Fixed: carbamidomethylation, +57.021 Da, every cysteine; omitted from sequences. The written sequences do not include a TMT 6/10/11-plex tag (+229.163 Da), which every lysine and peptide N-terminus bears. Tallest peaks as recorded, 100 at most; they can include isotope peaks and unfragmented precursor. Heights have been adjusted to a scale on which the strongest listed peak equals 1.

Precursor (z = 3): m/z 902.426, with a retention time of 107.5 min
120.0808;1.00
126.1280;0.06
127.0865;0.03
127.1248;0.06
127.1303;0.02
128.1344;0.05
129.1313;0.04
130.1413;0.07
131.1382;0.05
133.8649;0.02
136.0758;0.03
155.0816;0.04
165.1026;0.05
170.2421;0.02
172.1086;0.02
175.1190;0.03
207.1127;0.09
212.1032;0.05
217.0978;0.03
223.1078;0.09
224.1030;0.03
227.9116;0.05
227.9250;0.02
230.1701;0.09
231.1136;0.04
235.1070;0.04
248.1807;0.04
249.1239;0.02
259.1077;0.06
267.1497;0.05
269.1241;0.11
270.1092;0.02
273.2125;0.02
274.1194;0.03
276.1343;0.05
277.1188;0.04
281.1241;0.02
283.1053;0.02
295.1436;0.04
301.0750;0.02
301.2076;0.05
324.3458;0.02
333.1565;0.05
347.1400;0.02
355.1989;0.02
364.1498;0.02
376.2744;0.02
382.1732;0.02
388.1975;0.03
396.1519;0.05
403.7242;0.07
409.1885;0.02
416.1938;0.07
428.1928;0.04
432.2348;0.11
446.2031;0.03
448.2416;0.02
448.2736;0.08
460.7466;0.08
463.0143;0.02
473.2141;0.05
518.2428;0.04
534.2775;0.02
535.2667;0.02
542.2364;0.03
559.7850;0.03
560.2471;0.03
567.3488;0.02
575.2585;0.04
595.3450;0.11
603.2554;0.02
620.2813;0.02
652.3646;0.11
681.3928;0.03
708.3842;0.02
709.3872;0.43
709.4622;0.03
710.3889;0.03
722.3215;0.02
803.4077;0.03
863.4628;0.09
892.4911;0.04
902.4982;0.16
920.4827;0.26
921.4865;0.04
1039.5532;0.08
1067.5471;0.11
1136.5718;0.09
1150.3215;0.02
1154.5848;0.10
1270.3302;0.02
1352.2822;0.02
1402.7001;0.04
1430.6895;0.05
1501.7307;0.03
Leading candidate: AFFGGPGGFSFEASGPGNFFFQFG (confident, 99%)
Modifications: only the fixed ones; Monoisotopic mass: 2704.2590 Da; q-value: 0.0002
Peak annotations: 223.1078 (y2); 301.2076 (b1); 448.2736 (b2); 595.3450 (b3); 652.3646 (b4); 709.3872 (b5); 863.4628 (b7); 920.4827 (b8); 1067.5471 (b9); 1154.5848 (b10); 1430.6895 (b12); 1501.7307 (b13); 333.1565 (y3-H2O); 1136.5718 (b10-H2O); 273.2125 (a1); 567.3488 (a3); 681.3928 (a5); 892.4911 (a8); 1039.5532 (a9); 1402.7001 (a12); 127.0865 (int GP-CO); 155.0816 (int GP); 207.1127 (int FS-CO); 212.1032 (int GGP); 217.0978 (int FS-H2O); 235.1070 (int FS); 249.1239 (int FE-CO); 259.1077 (int FE-H2O); 267.1497 (int FF-CO); 269.1241 (int PGN); 276.1343 (int FQ); 277.1188 (int FE); 295.1436 (int FF); 364.1498 (int SFE); 382.1732 (int FSF); 409.1885 (int NFF); 416.1938 (int PGNF); 446.2031 (int PGGFS); 120.0808 (imm. F); 230.1701 (whole tag); 126.1280 (tag reporter); 127.1248 (tag reporter); 127.1303 (tag reporter); 128.1344 (tag reporter); 129.1313 (tag reporter); 130.1413 (tag reporter); 131.1382 (tag reporter); 710.3889 (b5 M+1); 921.4865 (b8 M+1)

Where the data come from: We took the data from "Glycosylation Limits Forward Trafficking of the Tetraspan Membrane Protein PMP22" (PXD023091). This one is from Homo sapiens. Sample details: strain: HEK293; material: cell lysate; treatment: anti-myc co-immunoprecipitation (PMP22 bait); extract: anti-myc immunoprecipitate; method: TMT 6-plex, MudPIT LC-MS/MS. Digestion was done with trypsin. How were the ions fragmented? By HCD.